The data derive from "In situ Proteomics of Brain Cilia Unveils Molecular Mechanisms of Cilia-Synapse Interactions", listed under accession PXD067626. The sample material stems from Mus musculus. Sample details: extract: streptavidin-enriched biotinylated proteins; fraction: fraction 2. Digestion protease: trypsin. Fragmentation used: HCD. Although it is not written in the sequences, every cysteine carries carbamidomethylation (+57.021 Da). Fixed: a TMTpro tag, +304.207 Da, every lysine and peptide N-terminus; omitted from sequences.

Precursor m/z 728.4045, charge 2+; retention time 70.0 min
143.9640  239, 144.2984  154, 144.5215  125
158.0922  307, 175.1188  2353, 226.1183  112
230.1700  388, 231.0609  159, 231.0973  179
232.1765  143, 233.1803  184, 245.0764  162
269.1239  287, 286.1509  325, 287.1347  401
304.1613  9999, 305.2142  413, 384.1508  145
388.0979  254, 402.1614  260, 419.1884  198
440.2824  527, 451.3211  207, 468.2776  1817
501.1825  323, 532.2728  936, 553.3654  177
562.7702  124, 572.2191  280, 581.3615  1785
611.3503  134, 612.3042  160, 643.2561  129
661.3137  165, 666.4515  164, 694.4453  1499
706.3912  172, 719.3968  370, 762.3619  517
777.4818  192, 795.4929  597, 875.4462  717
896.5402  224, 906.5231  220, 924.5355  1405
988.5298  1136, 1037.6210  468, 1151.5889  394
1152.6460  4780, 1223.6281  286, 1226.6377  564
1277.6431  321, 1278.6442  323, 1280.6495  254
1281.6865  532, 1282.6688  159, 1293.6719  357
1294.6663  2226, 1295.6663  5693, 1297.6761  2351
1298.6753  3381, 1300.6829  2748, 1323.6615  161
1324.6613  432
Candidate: YIITELDER
Match probability: 99%
Also possible: none
Modifications: only the fixed ones | Chemical formula: C59[13C]7H107N13[15N]2O21 | Calculated mass: 1454.7941 Da | Matched intensity: 58% | Bond coverage: 8 of 8 | Protein: V-type proton ATPase subunit D (Atp6v1d, P57746) | Taxon: Mus musculus | Precursor neutral mass: 1454.794 Da | Order taken from the database: none
Peak assignments: y1-NH3 at 158.09 | y1 at 175.12 | internal-TE at 231.10 | internal-DE at 245.08 | y2-H2O at 286.15 | y2-NH3 at 287.13 | y2 at 304.16 | whole tag at 305.21 | y3-NH3 at 402.16 | y3 at 419.19 | a1 at 440.28 | b1 at 468.28 | y4 at 532.27 | a2 at 553.37 | b2 at 581.36 | y5 at 661.31 | a3 at 666.45 | b3 at 694.45 | p-H2O^2+ at 719.40 | y6 at 762.36 | b4-H2O at 777.48 | b4 at 795.49 | y7 at 875.45 | a5 at 896.54 | b5-H2O at 906.52 | b5 at 924.54 | y8 at 988.53 | b6 at 1037.62 | b7 at 1152.65 | b8 at 1281.69